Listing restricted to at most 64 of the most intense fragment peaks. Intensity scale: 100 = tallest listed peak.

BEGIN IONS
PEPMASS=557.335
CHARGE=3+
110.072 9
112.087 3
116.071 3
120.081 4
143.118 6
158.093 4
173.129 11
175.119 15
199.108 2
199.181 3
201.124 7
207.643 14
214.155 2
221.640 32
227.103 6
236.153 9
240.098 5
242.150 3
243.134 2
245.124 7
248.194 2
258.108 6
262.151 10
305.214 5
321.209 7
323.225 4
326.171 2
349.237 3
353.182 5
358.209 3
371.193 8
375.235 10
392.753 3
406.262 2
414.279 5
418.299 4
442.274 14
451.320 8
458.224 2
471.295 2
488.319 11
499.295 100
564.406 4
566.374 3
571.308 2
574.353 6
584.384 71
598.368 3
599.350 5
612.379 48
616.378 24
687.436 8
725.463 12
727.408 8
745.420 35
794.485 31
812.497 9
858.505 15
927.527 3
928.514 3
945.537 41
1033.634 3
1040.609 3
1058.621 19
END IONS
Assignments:
175.119 y1
262.151 y2
375.235 y3
488.319 y4
616.378 y5
745.420 y6
858.505 y7
945.537 y8
1058.621 y9
442.274 b1
221.640 b1^2+
499.295 b2
612.379 b3
725.463 b4
812.497 b5
158.093 y1-17
245.124 y2-17
358.209 y3-17
236.153 y4-17^2+
598.368 y5-18
599.350 y5-17
727.408 y6-18
927.527 y8-18
928.514 y8-17
1040.609 y9-18
794.485 b5-18
414.279 a1
471.295 a2
584.384 a3
173.129 LS-28 internal
201.124 LS internal
214.155 QL-28 internal
240.098 EQ-18 internal
242.150 QL internal
243.134 IE internal
258.108 EQ internal
353.182 IEQ-18 internal
371.193 IEQ internal
458.224 SIEQ internal
110.072 H immonium
112.087 R-17 immonium
305.214 intact tag
Match: [+304.2071]-HGILSIEQLISR, probability 99%
PTMs: a TMTpro tag on the N-terminus; Chemical formula: C68[13C]7H129N19[15N]2O21; Calculated monoisotopic mass: 1668.9847 Da; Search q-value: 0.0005; Protein: Golgi pH regulator A (GPR89A, B7ZAQ6); Residues: 138-149; Protein's organism: Homo sapiens; Observed mass: 1668.983 Da; Residues whose order the peaks leave open: none

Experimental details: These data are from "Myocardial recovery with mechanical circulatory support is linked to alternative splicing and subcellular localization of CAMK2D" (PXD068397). organism=Homo sapiens. Peptides were produced with trypsin as the protease. The peptides were measured on Q Exactive HF-X. Where isotope peaks gave a fragment's charge, it was converted to its singly charged m/z.